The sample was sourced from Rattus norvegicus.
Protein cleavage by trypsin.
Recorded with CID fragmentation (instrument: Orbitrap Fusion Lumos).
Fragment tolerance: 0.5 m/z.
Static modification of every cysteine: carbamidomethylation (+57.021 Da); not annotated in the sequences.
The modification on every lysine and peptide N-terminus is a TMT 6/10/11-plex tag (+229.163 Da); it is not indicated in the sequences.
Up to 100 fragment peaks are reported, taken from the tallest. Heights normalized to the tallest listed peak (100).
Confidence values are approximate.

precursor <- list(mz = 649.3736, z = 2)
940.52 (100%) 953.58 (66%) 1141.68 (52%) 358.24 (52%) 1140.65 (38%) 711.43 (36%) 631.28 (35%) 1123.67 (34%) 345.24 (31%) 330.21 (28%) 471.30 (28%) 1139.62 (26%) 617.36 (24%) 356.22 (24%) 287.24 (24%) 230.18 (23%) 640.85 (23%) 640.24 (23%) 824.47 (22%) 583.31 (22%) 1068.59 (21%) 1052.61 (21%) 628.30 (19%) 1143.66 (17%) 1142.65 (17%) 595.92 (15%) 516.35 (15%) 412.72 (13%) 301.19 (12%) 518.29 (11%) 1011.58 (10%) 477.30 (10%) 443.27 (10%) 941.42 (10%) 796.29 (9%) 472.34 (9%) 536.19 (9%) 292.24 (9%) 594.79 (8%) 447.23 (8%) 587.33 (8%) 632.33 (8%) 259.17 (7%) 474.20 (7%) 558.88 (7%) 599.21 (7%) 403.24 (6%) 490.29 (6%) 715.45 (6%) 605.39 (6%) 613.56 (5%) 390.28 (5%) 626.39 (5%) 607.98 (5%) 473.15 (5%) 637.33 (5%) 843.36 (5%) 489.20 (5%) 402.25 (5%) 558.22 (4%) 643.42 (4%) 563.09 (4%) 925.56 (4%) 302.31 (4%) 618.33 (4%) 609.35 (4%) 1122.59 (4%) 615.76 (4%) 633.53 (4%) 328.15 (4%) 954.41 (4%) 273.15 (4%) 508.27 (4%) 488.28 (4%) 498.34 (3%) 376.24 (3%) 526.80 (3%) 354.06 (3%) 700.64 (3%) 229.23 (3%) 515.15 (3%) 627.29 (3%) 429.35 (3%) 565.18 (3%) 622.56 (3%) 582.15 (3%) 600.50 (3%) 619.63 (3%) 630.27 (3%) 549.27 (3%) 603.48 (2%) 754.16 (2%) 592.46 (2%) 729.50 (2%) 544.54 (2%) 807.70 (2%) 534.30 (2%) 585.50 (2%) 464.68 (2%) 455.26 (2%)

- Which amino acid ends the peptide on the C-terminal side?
  Arginine, R.

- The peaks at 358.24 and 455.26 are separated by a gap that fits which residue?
  A residue mass of 97.05, that of proline (P), matches the observed gap of 97.02.

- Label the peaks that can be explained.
  y3+ +VAR	345.24
y4+ +E	474.20
y5+ +I	587.33
y6+ +Q	715.45
y8+ +PQ	940.52
y9+ +A	1011.58
b1+ +G	287.24
b2+ +A	358.24
b3+ +P	455.26
b4+ +Q	583.31
b5+ +Q	711.43
b6+ +I	824.47
b7+ +E	953.58
b8+ +V	1052.61
b9+ +A	1123.67
a1+	259.17
a2+	330.21
a7+	925.56
p-H2O++	640.24
y8+ isotope	941.42
b7+ isotope	954.41

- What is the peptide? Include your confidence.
  GAPQQIEVAR
Confidence: 99%

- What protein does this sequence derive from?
  Far upstream element binding protein 3 (Fubp3, G3V829), residues 409 to 418.